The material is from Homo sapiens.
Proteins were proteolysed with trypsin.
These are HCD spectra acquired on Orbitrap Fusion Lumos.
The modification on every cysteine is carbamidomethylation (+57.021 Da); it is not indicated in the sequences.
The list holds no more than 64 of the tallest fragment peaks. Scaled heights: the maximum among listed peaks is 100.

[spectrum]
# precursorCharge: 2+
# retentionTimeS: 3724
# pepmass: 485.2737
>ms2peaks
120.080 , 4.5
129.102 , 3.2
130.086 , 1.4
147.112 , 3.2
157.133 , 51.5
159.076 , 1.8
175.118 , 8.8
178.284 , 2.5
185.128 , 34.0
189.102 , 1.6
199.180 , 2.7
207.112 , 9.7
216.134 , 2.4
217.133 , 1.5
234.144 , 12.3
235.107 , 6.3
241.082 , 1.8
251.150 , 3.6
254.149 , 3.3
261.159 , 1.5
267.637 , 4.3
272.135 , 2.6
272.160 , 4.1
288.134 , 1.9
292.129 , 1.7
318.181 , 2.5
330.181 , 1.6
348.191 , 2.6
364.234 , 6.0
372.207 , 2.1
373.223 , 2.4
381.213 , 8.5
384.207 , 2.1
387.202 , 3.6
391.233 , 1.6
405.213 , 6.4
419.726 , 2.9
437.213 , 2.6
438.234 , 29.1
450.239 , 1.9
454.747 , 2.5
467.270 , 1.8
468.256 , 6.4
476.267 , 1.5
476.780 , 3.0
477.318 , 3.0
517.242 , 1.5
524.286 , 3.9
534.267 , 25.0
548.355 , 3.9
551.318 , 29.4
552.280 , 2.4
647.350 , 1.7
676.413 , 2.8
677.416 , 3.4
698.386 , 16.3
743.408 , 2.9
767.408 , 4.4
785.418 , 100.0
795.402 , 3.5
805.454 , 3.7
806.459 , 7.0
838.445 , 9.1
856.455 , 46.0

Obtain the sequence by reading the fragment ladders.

With a charge of 2+, the precursor at m/z 485.2737 amounts to 968.533 Da as a neutral molecule.

y-ion ladder, read starting at the C-terminus, from H2O plus a proton (19.018):
y1 147.112: +128.094 = K
y2 234.144: +87.032 = S
y3 381.213: +147.069 = F
y4 438.234: +57.021 = G
y5 551.318: +113.084 = L/I
y6 698.386: +147.068 = F
y7 785.418: +87.032 = S
y8 856.455: +71.037 = A
From the last y ion to the whole peptide (MH+): 113.09 = L/I

Stepping through the b ions from the N-terminus, beginning from a proton (1.007):
b2 185.128: +184.121 = tentatively A + L/I, order unknown
b3 272.160: +87.032 = S

The match is the peptide LASFLGFSK. Its calculated mass is 968.533 Da. The masses do not tell L from I, so that choice is not read from the ladders.

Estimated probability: 99%
Ion assignments:
F immonium 120.080
y1-H2O+ 129.102
y1-NH3+ 130.086
y1+ 147.112
a2+ 157.133
internal-AS 159.076
b2+ 185.128
internal-SF-CO 207.112
y2-H2O+ 216.134
y2+ 234.144
internal-SF 235.107
b3-H2O+ 254.149
internal-FL 261.159
b3+ 272.160
internal-GFS 292.129
internal-FLG 318.181
internal-SFL-H2O 330.181
internal-SFL 348.191
y3+ 381.213
y7-H2O++ 384.207
internal-SFLG 405.213
y8-H2O++ 419.726
y4+ 438.234
p-H2O++ 476.267
y5+ 551.318
y6+ 698.386
y7-H2O+ 767.408
y7+ 785.418
y8-H2O+ 838.445
y8+ 856.455